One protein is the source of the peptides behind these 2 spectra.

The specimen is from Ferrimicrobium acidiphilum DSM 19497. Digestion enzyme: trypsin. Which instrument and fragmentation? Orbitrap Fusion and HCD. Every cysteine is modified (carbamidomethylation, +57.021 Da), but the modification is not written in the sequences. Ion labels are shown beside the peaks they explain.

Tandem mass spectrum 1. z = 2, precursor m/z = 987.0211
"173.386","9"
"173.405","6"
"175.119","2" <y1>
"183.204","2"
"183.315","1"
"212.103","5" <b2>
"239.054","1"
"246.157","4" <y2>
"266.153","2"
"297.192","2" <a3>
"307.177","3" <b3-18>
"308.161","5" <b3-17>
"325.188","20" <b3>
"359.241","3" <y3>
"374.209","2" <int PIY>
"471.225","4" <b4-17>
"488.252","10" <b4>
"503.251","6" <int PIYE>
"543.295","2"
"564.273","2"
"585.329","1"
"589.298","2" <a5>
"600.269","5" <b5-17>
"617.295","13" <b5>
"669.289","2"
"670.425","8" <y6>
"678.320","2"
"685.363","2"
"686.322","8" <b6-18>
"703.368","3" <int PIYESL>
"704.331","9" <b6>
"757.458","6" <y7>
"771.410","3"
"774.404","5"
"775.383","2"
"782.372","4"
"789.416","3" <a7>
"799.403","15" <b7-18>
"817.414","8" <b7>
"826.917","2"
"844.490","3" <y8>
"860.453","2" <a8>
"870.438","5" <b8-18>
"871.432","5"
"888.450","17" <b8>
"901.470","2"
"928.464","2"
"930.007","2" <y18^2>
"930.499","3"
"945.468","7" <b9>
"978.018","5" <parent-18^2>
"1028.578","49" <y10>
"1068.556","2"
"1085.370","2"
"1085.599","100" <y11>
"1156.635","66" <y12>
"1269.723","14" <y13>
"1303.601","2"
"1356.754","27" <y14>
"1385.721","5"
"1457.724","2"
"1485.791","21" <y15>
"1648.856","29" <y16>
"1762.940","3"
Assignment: NPIYESLAGPSSSPTLLAR - 0.99

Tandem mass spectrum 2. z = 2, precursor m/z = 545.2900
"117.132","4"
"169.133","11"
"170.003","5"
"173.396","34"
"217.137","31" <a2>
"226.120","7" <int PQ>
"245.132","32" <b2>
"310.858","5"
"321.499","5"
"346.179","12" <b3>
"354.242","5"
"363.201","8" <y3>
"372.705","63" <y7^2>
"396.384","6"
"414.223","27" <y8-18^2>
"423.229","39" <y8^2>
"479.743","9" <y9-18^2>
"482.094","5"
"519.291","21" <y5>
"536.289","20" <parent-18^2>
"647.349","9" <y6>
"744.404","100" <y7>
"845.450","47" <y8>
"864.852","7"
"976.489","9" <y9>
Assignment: LMTPQGVSTR - 0.99

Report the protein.
Lipoprotein LpqB (FEAC_19450, A0A0D8FST7).

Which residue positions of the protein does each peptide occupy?
LMTPQGVSTR (76-85), NPIYESLAGPSSSPTLLAR (192-210).

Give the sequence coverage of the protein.
Of the 380 residues in the protein, the peptides cover 29, or 8%.